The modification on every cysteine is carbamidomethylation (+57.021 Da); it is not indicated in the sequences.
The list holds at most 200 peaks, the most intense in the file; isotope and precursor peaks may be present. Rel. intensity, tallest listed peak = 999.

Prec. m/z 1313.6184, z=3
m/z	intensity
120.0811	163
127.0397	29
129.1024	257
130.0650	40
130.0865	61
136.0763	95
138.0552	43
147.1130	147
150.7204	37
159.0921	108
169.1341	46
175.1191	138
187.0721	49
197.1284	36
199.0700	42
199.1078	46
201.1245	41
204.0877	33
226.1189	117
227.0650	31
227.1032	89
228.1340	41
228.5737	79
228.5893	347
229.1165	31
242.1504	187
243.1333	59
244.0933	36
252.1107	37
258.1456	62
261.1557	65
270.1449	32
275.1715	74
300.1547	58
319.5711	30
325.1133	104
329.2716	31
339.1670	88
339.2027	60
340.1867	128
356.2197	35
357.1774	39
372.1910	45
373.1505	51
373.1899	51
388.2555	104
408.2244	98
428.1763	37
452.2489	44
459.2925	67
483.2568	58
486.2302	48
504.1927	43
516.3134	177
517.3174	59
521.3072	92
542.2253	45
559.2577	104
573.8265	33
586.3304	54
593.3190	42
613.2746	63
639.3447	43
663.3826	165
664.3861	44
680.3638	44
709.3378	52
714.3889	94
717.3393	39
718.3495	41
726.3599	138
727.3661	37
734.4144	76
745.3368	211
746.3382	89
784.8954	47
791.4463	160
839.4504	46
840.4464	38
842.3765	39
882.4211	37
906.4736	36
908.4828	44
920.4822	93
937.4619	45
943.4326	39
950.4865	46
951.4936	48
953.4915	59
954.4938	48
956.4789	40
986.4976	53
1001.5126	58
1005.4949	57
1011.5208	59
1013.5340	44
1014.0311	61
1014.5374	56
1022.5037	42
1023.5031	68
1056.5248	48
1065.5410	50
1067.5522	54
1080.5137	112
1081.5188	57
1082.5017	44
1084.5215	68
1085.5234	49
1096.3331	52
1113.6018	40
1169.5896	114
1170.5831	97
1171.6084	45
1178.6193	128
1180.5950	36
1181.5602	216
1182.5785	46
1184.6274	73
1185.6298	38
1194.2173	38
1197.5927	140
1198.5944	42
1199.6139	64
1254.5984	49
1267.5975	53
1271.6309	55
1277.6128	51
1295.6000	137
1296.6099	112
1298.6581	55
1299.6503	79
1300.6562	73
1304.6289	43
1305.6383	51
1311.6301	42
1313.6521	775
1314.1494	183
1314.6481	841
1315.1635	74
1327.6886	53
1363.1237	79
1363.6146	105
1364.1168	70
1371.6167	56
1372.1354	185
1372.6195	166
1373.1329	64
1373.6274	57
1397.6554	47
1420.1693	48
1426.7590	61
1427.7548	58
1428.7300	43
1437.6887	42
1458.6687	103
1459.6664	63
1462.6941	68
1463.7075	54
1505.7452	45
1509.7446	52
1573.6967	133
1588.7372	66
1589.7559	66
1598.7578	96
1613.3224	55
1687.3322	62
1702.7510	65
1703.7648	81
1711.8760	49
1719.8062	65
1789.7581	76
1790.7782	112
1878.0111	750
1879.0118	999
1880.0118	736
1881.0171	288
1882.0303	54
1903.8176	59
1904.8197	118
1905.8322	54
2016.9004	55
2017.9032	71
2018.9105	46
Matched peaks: y1 at 147.1130, y2 at 275.1715, y3 at 388.2555, y4 at 459.2925, y5 at 516.3134, y6 at 663.3826, y7 at 734.4144, y8 at 791.4463, y9 at 920.4822, y10 at 1080.5137, y11 at 1181.5602, y12 at 1295.6000, y13 at 1458.6687, y14 at 1573.6967, y15 at 1702.7510, y16 at 1789.7581, y17 at 1903.8176, y18 at 2016.9004, y24 2+ at 1371.6167, b2 at 187.0721, b3 at 300.1547, b5 at 559.2577, b6 at 745.3368, b7 at 842.3765, b9 at 1084.5215, b10 at 1197.5927, y1-H2O at 129.1024, y1-NH3 at 130.0865, y2-NH3 at 258.1456, y24-NH3 2+ at 1363.1237, y28-H2O 2+ at 1588.7372, b5-NH3 at 542.2253, b11-NH3 at 1277.6128, a6 at 717.3393, a9 at 1056.5248, GAL internal at 242.1504, LPQ internal at 339.2027, PEL internal at 340.1867, ELL internal at 356.2197, LQM internal at 373.1899, PQLCN internal at 613.2746, PQLCNL internal at 726.3599, imm F at 120.0811, imm Y at 136.0763, imm W at 159.0921, y5 isotope at 517.3174, y6 isotope at 664.3861, PQLCNL internal isotope at 727.3661, b6 isotope at 746.3382, y10 isotope at 1081.5188, b9 isotope at 1085.5234, b10 isotope at 1198.5944, y12 isotope at 1296.6099, y24-NH3 2+ isotope at 1363.6146, y24-NH3 2+ 2nd isotope at 1364.1168, y13 isotope at 1459.6664, y15 isotope at 1703.7648, y17 isotope at 1904.8197, y17 2nd isotope at 1905.8322, y18 isotope at 2017.9032, y18 2nd isotope at 2018.9105
Candidate: GELQMWPELLPQLCNLLNSEDYNTCEGAFGALQK, 99%
Mods: only the fixed ones | Formula: C172H264N44O56S3 | Error: +0.2 ppm | Bonds covered: 25 of 33 | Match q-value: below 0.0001 | Protein match: Transportin-2 (TNPO2, O14787) | Residues: 119-152 | Order not fixed by the main ion series: G1-E2, Q4-M5, E8-L9, P11-L16

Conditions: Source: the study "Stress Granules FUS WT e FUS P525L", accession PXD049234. Biological source: Homo sapiens. Sample details: material: stress granule immunoprecipitate; genotype: FUS P525L; treatment: anti-GFP pull-down (GFP-G3BP1); stress: sodium arsenite 0.5 mM. Enzymatic digestion was performed using trypsin. Acquisition details: instrument Orbitrap Exploris 480, fragmentation HCD.